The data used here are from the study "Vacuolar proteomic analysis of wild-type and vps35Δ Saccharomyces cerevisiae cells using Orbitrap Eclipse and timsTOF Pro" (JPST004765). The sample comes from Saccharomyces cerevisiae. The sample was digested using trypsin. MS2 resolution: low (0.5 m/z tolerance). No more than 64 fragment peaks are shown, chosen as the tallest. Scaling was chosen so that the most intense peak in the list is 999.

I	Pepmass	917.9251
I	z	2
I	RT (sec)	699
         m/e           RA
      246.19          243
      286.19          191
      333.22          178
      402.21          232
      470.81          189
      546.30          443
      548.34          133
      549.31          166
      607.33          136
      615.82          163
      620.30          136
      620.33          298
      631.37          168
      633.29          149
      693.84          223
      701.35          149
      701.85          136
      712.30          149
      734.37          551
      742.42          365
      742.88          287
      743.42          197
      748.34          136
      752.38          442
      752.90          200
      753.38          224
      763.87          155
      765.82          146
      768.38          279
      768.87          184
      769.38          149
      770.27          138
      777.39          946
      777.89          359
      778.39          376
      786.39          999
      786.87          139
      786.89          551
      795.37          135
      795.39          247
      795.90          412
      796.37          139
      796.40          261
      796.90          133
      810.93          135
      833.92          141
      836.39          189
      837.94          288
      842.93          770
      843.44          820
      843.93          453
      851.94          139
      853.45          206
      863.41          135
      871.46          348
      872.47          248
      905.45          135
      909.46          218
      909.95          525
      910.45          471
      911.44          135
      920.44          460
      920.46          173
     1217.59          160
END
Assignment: ERPYPVETENGETSIN (0.99)
Theoretical neutral mass: 1833.8381 Da
Protein match: Vacuolar protein sorting-associated protein 27 (VPS27, P40343)
Residues: 554-569
Species: Saccharomyces cerevisiae
Precursor neutral mass: 1833.836 Da
Cleavage: one end was not made by the enzyme
Residues the ladder does not order: E1-R2, P3-Y4, P5-V6, G11-T13, I15-N16
Matched peaks: 246.19 -> y2; 286.19 -> b2; 333.22 -> y3; 546.30 -> b4; 620.33 -> y6; 734.37 -> y7; 742.42 -> b6; 843.44 -> a7; 853.45 -> b7-H2O or y15^2+; 863.41 -> y8; 871.46 -> b7; 872.47 -> b7 iso1